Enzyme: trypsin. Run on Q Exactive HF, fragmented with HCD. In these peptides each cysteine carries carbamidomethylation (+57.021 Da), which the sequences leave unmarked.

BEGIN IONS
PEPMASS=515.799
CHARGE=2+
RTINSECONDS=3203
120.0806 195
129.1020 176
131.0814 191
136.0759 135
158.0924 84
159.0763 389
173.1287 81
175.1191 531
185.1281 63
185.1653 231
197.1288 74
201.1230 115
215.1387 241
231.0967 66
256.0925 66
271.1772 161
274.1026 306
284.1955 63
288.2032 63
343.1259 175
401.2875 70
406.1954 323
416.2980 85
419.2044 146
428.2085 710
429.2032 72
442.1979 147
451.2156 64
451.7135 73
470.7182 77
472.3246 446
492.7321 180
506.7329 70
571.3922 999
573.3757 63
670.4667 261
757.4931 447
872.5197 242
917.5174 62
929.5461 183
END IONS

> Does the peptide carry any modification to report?
No, there is none to report.

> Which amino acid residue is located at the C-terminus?
Arginine, written R.

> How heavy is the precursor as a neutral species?
1029.583 Da; that is (m/z − 1.00728) times 2.

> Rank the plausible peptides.
1. TGDSVVALLR 0.99

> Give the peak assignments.
175.1191 y1; 288.2032 y2; 401.2875 y3; 472.3246 y4; 571.3922 y5; 670.4667 y6; 757.4931 y7; 872.5197 y8; 929.5461 y9; 159.0763 b2; 274.1026 b3; 158.0924 y1-NH3; 271.1772 y2-NH3; 256.0925 b3-H2O; 343.1259 b4-H2O; 442.1979 b5-H2O; 131.0814 a2; 185.1281 int AL; 284.1955 int VAL

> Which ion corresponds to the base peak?
Ion y5 is the peak at m/z 571.3922: the last 5 residues (VALLR), charge 1+.

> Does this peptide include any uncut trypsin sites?
Missed sites: 0.

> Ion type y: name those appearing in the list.
y1, y2, y3, y4, y5, y6, y7, y8 and y9.